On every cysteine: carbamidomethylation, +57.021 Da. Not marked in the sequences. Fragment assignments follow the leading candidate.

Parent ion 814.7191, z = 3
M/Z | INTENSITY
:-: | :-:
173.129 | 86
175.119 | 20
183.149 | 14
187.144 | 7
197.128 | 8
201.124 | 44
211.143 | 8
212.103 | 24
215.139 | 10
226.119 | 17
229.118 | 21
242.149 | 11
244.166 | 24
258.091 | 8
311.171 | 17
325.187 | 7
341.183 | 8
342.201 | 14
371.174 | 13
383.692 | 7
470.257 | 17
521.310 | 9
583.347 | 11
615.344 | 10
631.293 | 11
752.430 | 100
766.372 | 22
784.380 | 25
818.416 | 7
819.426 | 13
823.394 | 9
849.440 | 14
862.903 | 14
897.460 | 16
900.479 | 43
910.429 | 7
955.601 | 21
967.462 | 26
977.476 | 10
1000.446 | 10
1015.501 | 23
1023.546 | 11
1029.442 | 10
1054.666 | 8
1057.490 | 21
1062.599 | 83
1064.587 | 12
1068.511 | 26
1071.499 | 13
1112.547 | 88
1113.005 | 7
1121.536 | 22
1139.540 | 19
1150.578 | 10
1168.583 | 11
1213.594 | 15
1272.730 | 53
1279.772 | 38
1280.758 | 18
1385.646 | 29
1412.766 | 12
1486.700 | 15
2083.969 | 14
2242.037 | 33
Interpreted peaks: [(173.129, "a2"), (175.119, "y1"), (201.124, "b2"), (341.183, "b4-18"), (862.903, "y15^2+"), (900.479, "y7"), (1015.501, "y8"), (1057.490, "b10"), (1112.547, "y9"), (1113.005, "y20-17^2+"), (1121.536, "y20^2+"), (1213.594, "y10"), (1385.646, "y12"), (1486.700, "y13"), (2083.969, "y18"), (2242.037, "y20")]
Sequence: SLTGMLDTHTGDTPDFGNFFLR - very likely, 90%
PTMs: none | Calculated mass: 2441.1322 Da | Mass error: +1.4 ppm | Matched intensity: 36% | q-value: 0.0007 | Protein match: Leucine-rich PPR motif-containing protein, mitochondrial (lrpprc, A0A8N1TT16) | Organism: Danio rerio | Neutral mass: 2441.135 Da | Order taken from the database: S1-L2, T3-G4, M5-D7, T8-H9, G11-D12, F16-L21

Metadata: Organism of origin: Danio rerio. Experimental condition: material: regenerating mandible tissue. Digestion: trypsin. Acquisition was done on Q Exactive HF. These are deconvoluted peaks, so an ion of higher charge, the precursor included, can appear at its 1+ m/z.